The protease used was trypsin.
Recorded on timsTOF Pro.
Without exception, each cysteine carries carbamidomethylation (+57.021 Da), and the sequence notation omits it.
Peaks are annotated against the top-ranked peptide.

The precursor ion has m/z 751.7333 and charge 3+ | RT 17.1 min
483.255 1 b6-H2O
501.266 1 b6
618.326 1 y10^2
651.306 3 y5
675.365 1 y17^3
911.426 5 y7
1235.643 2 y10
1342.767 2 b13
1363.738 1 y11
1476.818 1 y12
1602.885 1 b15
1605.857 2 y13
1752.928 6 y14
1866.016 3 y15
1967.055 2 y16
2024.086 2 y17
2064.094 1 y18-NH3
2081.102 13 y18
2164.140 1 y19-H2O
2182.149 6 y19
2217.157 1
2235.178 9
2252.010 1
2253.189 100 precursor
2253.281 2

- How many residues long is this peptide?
  20 residues.

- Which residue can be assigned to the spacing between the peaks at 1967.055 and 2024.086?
  Spacing 57.031 -> glycine (G), residue mass 57.021.

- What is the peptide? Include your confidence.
  1. ATGGTLFEIKPVKPYPSEYR: 99%